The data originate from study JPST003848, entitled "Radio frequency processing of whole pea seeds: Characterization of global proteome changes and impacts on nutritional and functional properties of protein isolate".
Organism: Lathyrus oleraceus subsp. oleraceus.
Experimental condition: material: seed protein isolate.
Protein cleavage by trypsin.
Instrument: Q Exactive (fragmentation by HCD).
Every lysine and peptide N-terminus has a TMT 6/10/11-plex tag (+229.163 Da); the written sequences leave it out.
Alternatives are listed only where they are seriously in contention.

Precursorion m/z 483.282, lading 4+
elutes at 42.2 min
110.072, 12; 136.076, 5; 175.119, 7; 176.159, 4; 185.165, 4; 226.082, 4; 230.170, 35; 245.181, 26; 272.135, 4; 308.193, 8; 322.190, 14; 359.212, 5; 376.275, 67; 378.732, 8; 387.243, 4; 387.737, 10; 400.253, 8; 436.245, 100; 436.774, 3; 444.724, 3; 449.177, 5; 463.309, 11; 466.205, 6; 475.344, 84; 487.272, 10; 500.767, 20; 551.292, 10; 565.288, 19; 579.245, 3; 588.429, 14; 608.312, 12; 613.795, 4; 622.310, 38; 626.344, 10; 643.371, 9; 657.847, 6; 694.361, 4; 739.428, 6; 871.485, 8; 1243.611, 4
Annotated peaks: 376.275 = y1 | 475.344 = y2 | 588.429 = y3 | 643.371 = b3 | 322.190 = b3(2+) | 378.732 = b4(2+) | 871.485 = b5 | 436.245 = b5(2+) | 500.767 = b6(2+) | 565.288 = b7(2+) | 1243.611 = b8 | 622.310 = b8(2+) | 626.344 = b3-NH3 | 739.428 = b4-NH3 | 613.795 = b8-NH3(2+) | 230.170 = whole tag
Assignment: RQEIN[+0.9840]EENVIVK (99%)
Backbone bonds with an ion: 9 of 11
Precursor neutral mass: 1929.099 Da
Order not fixed by the main ion series: R1-E3